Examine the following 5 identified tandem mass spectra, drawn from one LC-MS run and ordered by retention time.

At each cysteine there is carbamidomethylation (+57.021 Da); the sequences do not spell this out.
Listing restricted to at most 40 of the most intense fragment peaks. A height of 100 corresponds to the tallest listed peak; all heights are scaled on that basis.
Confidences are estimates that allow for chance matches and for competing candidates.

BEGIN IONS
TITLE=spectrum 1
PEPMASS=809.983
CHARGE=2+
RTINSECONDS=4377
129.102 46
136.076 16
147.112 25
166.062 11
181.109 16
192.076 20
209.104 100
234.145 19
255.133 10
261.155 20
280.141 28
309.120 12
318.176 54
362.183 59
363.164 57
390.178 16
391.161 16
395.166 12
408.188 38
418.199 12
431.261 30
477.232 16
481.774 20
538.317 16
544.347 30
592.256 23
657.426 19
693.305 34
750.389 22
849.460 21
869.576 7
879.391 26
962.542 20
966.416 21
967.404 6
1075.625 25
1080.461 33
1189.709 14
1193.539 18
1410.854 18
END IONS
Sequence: AHADKNIVIILIGNK - almost certain
Calculated monoisotopic mass: 1617.9566 Da | Backbone bonds with an ion: 11 of 14 | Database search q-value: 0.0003
Matched peaks:
209.104	b2+
318.176	y3+
129.102	y1-H2O+
544.347	y5+
431.261	y4+
280.141	b3+
1075.625	b10+
147.112	y1+
750.389	b7+
849.460	b8+
261.155	y2+
962.542	b9+
481.774	b9++
657.426	y6+
1410.854	y13+
538.317	b10++
181.109	a2+
395.166	b4+
869.576	y8+

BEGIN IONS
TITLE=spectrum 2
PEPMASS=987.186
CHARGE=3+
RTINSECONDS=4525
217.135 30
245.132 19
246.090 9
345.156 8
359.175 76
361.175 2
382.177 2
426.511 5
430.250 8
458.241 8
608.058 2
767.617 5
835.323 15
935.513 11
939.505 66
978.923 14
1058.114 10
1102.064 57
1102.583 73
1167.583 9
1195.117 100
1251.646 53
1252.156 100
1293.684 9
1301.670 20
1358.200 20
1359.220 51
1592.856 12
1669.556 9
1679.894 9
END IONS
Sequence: IMNVLGEPIDERGEIKTEHYLPIHR - highly likely
Calculated monoisotopic mass: 2958.5386 Da | Backbone bonds with an ion: 9 of 24 | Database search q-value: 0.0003
Matched peaks:
1252.156	y21++ isotope
1195.117	y20++
359.175	b3+
939.505	y15++
1102.064	y18++
1251.646	y21++
217.135	a2+
1358.200	y23++
245.132	b2+
1592.856	y13+
935.513	y7+
246.090	internal-MN
1293.684	y10+
458.241	b4+
430.250	a4+
345.156	internal-MNV

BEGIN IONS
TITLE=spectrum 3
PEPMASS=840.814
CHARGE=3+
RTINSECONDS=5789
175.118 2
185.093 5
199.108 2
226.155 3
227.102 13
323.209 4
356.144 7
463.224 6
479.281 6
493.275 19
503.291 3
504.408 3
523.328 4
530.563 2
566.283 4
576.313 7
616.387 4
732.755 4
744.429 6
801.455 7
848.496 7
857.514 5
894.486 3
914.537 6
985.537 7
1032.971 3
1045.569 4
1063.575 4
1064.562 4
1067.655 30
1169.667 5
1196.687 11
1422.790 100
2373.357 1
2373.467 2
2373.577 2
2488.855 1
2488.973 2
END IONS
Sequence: SPPKIPEVHIPEEPILQLASGLR - highly likely / SPPKIPEVHIPEEPLLQLASGLR - less likely
These differ only by I and L, which have the same mass.
Calculated monoisotopic mass: 2519.4112 Da | Backbone bonds with an ion: 12 of 22 | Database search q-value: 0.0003
Matched peaks (first sequence):
1422.790	y13+
1067.655	y10+
493.275	b9++
227.102	internal-PE
1196.687	y11+
576.313	internal-PEVHI
848.496	b8+
356.144	internal-PEE
985.537	b9+
744.429	y7+
857.514	y8+
185.093	b2+
323.209	internal-PPK
523.328	b5+
566.283	internal-PEEPI
616.387	y6+
226.155	internal-PK
503.291	y5+
175.118	y1+
199.108	internal-PE-CO

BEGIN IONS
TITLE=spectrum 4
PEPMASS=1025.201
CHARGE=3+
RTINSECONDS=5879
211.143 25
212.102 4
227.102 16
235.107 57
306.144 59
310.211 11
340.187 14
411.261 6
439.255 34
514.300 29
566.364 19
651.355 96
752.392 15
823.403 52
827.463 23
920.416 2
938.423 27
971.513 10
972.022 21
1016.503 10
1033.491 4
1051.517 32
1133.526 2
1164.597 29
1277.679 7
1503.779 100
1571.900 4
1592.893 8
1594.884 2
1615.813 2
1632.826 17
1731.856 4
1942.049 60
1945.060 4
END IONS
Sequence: YAAISQDNGLVPIVEPEILLDGDHPIER - almost certain
Calculated monoisotopic mass: 3072.5768 Da | Backbone bonds with an ion: 14 of 27 | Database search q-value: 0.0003
Matched peaks:
1503.779	y13+
651.355	y5+
306.144	b3+
235.107	b2+
823.403	y7+
439.255	internal-PIVE
1051.517	y9+
514.300	y4+
1164.597	y10+
938.423	y8+
211.143	internal-PI
972.022	y17++ isotope
1632.826	y14+
227.102	internal-EP
752.392	y13++
340.187	internal-PEI
310.211	internal-LVP
971.513	y17++
1277.679	y11+
1033.491	b10+
920.416	b9+

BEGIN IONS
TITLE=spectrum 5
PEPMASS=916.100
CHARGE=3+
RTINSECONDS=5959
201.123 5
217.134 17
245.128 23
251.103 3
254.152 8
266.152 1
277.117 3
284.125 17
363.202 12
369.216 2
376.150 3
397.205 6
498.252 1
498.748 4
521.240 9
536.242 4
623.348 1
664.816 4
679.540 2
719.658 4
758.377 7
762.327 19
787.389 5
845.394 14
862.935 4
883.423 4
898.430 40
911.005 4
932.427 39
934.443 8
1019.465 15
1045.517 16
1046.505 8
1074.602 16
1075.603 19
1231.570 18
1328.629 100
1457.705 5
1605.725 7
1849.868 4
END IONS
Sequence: DYKEPPPAPFFEPGELSSWSFYR - highly likely
Calculated monoisotopic mass: 2745.2751 Da | Backbone bonds with an ion: 9 of 22 | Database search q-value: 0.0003
Matched peaks:
1328.629	y11+
898.430	b8+
932.427	y7+
245.128	internal-PF
1231.570	y10+
284.125	internal-EPG
217.134	internal-PF-CO
1045.517	y8+
845.394	y6+
363.202	internal-PPPA
521.240	internal-PFFE
758.377	y5+
201.123	internal-LS
536.242	b4+
664.816	y11++
251.103	a2+
277.117	internal-FE
498.252	b9++
266.152	internal-PPA

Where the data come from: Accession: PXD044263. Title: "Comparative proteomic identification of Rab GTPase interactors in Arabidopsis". Organism(s): Arabidopsis thaliana. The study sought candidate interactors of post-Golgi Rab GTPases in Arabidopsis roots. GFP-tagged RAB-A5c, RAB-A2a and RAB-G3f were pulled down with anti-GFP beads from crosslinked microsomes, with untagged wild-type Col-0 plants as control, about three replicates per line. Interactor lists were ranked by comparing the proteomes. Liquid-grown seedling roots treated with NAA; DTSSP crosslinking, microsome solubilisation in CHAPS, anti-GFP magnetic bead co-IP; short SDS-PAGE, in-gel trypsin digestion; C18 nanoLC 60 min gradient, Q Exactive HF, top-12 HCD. Conditions of this sample: strain: Col-0; material: roots; treatment: naphthyl acetic acid; dose: 5 µM; time: 3 days after treatment (17 days growth); medium: 0.3x Murashige and Skoog, 1% sucrose, liquid; extract: anti-GFP co-immunoprecipitation of crosslinked microsomes. The proteins were cleaved with trypsin.